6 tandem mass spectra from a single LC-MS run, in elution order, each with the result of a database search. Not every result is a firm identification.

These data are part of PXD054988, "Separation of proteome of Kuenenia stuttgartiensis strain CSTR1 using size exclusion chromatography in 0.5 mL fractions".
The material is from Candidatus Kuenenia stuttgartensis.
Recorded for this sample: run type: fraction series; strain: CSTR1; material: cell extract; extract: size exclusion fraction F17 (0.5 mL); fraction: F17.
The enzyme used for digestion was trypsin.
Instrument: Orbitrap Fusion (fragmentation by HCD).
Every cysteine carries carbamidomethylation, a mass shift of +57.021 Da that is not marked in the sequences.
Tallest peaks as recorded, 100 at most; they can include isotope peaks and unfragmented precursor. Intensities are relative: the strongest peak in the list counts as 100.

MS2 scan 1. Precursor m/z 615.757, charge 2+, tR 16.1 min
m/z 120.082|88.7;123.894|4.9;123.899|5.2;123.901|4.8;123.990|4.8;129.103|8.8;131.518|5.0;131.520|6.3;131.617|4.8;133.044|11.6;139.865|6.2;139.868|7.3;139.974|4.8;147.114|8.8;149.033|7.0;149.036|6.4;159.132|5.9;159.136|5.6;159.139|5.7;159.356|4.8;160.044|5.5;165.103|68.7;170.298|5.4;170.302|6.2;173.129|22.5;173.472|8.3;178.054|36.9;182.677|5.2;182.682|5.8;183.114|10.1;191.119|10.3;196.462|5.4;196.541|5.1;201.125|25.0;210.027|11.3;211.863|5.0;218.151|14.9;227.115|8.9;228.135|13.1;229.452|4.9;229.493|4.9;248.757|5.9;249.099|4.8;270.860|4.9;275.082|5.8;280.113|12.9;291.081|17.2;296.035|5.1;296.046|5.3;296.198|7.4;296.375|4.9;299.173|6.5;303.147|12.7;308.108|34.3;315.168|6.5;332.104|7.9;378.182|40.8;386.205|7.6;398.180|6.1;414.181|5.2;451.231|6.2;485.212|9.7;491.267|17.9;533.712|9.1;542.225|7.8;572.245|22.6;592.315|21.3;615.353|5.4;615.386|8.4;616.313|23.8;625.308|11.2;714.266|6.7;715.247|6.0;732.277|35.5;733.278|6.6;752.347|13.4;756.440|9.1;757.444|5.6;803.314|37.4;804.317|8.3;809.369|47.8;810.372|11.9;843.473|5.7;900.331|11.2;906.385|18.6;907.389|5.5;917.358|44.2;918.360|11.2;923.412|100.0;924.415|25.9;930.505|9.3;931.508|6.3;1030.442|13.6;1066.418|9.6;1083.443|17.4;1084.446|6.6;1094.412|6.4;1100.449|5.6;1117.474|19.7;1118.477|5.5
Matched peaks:
y1 +K: 147.114
y2 +A: 218.151
y3 +C: 378.182
y4 +L: 491.267
y5 +T: 592.315
y6 +C: 752.347
y7 +G: 809.369
y8 +N: 923.412
y9 +C: 1083.443
y9 2+: 542.225
b2 +FC: 308.108
y1-H2O: 129.103
y2-NH3: 201.125
y8-NH3: 906.385
y9-NH3: 1066.418
y9-NH3 2+: 533.712
a2: 280.113
internal-CNG: 332.104
immonium F: 120.082
immonium C(cam): 133.044
y7 isotope: 810.372
y8-NH3 isotope: 907.389
y8 isotope: 924.415
y9 isotope: 1084.446
Best hit: FCNGCTLCAK
Match confidence: confident
Lower-ranked matches: none
Explained intensity: 42% | From protein: Dissimilatory sulfite reductase (Desulfoviridin), alpha and beta subunits (asrC, Q1Q5M8) | Observed mass: 1229.499 Da | Specificity: one end was not made by the enzyme

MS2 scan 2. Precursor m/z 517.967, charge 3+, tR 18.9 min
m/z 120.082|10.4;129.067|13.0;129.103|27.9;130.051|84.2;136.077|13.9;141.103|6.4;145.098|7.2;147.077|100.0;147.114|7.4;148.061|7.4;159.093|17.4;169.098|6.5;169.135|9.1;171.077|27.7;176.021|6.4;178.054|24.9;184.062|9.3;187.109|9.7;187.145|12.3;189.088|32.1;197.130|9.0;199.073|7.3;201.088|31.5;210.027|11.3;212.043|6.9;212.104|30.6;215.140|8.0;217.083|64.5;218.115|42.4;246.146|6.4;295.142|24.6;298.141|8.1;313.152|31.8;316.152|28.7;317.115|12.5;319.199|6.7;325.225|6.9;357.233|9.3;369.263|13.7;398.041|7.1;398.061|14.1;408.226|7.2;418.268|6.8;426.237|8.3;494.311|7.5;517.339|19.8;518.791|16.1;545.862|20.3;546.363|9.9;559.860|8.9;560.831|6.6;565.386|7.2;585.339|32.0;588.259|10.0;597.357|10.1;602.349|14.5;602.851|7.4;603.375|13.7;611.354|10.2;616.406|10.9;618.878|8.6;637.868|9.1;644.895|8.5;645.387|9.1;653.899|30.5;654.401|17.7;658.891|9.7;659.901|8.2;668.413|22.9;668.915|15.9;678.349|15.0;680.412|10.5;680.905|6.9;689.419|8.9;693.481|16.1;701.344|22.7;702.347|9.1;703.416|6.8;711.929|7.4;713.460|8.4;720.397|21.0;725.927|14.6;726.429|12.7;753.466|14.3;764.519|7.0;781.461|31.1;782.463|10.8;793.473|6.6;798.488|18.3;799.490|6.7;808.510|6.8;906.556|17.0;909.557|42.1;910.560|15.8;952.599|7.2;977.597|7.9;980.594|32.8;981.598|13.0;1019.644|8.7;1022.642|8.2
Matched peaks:
y1 +Q: 147.077
y2 +A: 218.115
y11 2+: 618.878
y12 2+ +V: 668.413
y13 2+ +D: 725.927
b2 +TD: 217.083
b3 +V: 316.152
b5 +IR: 585.339
b7 +PV: 781.461
b8 +K: 909.557
b10 2+ +PN: 560.831
b11 2+ +T: 611.354
b13 2+ +IA: 703.416
y1-H2O: 129.067
y1-NH3: 130.051
y2-NH3: 201.088
b2-H2O: 199.073
b3-H2O: 298.141
b11-H2O 2+: 602.349
b12-H2O 2+: 658.891
a2: 189.088
a7: 753.466
internal-PNT-H2O: 295.142
internal-PNT: 313.152
internal-PVK: 325.225
internal-VIR: 369.263
internal-PNTI: 426.237
b11-H2O 2+ isotope: 602.851
y12 2+ isotope: 668.915
y13 2+ isotope: 726.429
b7 isotope: 782.463
b8 isotope: 910.560
Best hit: TDVIRPVKPNTIAQ
Match confidence: confident
Lower-ranked matches: none
Explained intensity: 48% | From protein: Threonine synthase (thrC, Q1PUL7) | Observed mass: 1550.879 Da | Specificity: one end was not made by the enzyme

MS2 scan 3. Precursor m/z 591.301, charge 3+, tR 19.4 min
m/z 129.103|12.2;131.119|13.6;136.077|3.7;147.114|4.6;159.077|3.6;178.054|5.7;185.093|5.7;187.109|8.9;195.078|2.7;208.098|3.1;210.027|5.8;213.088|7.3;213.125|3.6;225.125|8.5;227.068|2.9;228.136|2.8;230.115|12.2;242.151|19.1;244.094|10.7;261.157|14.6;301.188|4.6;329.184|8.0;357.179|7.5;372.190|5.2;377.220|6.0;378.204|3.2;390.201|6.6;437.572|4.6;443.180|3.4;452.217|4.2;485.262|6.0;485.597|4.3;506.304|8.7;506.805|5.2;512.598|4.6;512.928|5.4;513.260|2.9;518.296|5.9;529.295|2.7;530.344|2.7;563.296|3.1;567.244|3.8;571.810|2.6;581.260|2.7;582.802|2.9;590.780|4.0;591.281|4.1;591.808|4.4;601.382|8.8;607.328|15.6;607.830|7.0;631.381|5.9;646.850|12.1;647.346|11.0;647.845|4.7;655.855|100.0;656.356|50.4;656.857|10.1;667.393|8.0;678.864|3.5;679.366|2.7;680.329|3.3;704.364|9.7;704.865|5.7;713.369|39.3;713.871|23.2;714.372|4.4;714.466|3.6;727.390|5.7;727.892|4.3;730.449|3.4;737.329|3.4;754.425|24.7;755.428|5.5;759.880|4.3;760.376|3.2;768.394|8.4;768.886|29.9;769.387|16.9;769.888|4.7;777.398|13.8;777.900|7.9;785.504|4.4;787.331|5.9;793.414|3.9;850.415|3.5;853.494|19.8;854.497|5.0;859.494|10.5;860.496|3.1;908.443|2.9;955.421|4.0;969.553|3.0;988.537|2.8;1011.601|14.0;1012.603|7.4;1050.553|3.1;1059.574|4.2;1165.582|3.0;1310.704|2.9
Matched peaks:
y1 +K: 147.114
y4 +NLR: 530.344
y5 +A: 601.382
y6 +I: 714.466
y7 +A: 785.504
y9 +PE: 1011.601
y9 2+: 506.304
y12 2+ +DTE: 678.864
y13 2+ +P: 727.390
y13 3+: 485.262
y1-H2O: 129.103
b2-H2O: 213.088
y13 3+ isotope: 485.597
y9 2+ isotope: 506.805
y12 2+ isotope: 679.366
y13 2+ isotope: 727.892
y9 isotope: 1012.603
Best hit: ETSPDTEPEAIANLRK via the M+1 peak
Match confidence: fairly confident
Lower-ranked matches: none
Explained intensity: 12% | Observed mass: 1770.881 Da (M+1 peak)

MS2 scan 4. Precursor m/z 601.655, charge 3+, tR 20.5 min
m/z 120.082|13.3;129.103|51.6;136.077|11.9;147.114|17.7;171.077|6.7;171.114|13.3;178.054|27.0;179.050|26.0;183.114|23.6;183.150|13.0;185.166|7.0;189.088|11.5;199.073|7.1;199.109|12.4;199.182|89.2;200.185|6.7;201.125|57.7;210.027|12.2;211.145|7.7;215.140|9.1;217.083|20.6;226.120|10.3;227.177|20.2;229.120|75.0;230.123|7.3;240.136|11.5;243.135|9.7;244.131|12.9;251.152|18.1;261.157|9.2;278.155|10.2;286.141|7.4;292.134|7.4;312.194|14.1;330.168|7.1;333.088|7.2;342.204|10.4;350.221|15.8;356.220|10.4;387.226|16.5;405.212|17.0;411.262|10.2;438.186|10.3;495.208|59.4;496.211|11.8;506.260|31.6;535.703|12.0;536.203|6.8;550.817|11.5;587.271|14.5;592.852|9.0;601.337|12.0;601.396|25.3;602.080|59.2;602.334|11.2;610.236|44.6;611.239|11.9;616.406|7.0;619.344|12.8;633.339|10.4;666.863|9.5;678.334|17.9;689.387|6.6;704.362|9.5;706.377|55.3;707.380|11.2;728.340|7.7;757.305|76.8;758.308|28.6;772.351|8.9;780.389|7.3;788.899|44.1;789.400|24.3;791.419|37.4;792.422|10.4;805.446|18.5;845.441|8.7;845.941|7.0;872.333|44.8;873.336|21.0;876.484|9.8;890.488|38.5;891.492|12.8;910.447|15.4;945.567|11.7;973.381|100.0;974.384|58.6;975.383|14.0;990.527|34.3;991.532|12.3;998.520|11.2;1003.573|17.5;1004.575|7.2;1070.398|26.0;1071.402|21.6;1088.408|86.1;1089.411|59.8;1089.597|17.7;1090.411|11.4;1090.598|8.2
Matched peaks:
y1 +K: 147.114
y2 +N: 261.157
y4 +GS: 405.212
y5 +T: 506.260
y6 +L: 619.344
y7 +S: 706.377
y8 +V: 805.446
y9 +A: 876.484
y10 +N: 990.527
y11 +V: 1089.597
y13 2+ +DK: 666.863
y15 2+ +DE: 788.899
y16 2+ +I: 845.441
b2 +LI: 227.177
b3 +D: 342.204
b9: 998.520
y1-H2O: 129.103
y2-NH3: 244.131
y15-NH3 2+: 780.389
a2: 199.182
a2 isotope: 200.185
y7 isotope: 707.380
y15 2+ isotope: 789.400
y16 2+ isotope: 845.941
y10 isotope: 991.532
y11 isotope: 1090.598
Best hit: LIDEDKVNAVSLTGSNK
Match confidence: confident
Lower-ranked matches: none
Explained intensity: 26% | From protein: Putative succinate-semialdehyde dehydrogenase [NADP(+)] (gabD, A0A6G7GTI6) | Observed mass: 1801.943 Da | Specificity: one end was not made by the enzyme

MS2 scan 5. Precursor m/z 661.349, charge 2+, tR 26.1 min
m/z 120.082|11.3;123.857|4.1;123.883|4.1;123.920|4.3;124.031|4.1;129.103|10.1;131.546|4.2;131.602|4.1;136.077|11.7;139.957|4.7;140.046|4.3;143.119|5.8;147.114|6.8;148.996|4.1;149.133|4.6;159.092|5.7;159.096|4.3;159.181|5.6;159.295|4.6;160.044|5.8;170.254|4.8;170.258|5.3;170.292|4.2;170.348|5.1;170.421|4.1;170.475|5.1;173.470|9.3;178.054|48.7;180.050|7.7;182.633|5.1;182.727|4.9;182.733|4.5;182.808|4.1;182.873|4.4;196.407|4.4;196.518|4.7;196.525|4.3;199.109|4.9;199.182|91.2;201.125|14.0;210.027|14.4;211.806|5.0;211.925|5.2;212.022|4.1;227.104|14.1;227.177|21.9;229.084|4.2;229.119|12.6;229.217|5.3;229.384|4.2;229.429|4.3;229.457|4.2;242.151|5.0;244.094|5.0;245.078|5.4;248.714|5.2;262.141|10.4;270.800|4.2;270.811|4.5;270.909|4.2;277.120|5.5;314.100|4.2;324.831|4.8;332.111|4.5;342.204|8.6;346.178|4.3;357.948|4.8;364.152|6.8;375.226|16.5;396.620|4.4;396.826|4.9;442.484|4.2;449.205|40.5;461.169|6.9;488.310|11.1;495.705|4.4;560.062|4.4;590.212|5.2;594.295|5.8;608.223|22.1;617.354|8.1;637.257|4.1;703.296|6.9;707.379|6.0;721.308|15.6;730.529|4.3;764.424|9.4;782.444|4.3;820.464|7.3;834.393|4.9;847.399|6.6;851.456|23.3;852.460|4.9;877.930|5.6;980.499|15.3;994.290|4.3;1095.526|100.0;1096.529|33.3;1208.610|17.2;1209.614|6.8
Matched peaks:
y1 +K: 147.114
y2 +D: 262.141
y3 +I: 375.226
y4 +I: 488.310
y5 +E: 617.354
y6 +F: 764.424
y7 +S: 851.456
y8 +E: 980.499
y9 +D: 1095.526
y10 +I: 1208.610
b2 +II: 227.177
b3 +D: 342.204
b7: 834.393
y1-H2O: 129.103
a2: 199.182
internal-DES-H2O: 314.100
internal-DES: 332.111
internal-ESF: 364.152
immonium F: 120.082
y7 isotope: 852.460
y9 isotope: 1096.529
y10 isotope: 1209.614
Best hit: IIDESFEIIDK
Match confidence: confident
Lower-ranked matches: none
Explained intensity: 44% | Observed mass: 1320.683 Da | Specificity: one end was not made by the enzyme

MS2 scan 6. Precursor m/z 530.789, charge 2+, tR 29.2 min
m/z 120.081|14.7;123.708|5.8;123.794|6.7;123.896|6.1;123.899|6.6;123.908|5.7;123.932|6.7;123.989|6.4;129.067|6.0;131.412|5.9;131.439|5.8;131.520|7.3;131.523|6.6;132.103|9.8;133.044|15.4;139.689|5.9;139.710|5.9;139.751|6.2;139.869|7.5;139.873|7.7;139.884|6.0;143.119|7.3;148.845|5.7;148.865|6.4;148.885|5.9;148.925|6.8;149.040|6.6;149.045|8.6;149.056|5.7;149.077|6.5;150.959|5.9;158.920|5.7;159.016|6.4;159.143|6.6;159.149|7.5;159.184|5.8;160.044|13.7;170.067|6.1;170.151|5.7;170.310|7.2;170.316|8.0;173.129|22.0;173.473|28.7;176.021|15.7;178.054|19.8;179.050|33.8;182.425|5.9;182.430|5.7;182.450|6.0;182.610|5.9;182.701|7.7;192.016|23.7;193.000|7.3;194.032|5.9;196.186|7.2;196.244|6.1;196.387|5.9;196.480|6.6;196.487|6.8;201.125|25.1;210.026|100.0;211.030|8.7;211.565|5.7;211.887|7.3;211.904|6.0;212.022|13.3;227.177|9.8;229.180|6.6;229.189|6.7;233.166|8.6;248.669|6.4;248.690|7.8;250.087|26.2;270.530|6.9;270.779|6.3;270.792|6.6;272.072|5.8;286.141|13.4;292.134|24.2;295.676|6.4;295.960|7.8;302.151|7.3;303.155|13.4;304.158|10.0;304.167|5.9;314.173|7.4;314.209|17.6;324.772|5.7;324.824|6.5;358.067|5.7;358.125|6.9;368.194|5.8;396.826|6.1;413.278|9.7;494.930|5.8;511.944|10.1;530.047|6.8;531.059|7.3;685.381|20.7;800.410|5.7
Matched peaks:
y1 +L: 132.103
y2 +C: 292.134
b2 +TV: 201.125
b3 +L: 314.209
b4 +V: 413.278
a2: 173.129
immonium C(cam): 133.044
Best hit: TVLVVGAECL
Match confidence: tentative
Lower-ranked matches: none
Observed mass: 1059.563 Da